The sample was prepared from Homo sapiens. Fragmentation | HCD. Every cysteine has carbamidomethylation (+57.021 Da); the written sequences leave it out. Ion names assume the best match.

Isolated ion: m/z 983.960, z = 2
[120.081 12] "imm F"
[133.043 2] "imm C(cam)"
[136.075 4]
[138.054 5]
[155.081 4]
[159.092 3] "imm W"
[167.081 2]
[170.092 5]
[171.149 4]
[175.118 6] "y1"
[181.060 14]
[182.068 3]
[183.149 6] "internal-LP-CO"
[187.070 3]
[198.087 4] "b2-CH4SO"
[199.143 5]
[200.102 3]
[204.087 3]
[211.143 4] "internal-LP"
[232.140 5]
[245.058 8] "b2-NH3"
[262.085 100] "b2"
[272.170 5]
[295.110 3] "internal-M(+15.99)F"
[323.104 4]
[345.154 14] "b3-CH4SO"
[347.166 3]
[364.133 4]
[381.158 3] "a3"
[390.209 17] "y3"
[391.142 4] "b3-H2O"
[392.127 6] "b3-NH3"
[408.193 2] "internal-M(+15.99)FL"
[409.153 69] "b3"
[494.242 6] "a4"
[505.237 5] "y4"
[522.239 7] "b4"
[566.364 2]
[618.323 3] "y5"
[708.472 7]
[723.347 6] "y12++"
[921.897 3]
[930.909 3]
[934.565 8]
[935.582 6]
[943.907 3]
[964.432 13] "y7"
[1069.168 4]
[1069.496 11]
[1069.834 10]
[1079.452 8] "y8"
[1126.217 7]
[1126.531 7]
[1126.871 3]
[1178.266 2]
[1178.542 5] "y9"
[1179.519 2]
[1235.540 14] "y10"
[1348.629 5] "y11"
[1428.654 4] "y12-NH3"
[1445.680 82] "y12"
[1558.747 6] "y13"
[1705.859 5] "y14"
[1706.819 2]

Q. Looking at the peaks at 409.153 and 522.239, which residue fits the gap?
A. The gap amounts to 113.086; the matching residue is leucine or isoleucine (L/I) at residue mass 113.084.

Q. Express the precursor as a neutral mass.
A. Computed: 1965.905 Da. Method: (m/z − 1.00728) × 2.

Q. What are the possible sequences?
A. NM(+15.99)FLPLGVDCWIDNTR, confident

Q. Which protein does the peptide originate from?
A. Phosphatidylcholine-sterol acyltransferase (LCAT, P04180), residues 89 to 104.

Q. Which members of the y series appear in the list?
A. y1, y3, y4, y5, y7, y8, y9, y10, y11, y12, y13 and y14.

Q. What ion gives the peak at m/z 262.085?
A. The ion at m/z 262.085 is b2, corresponding to the first 2 residues (NM), charge 1+.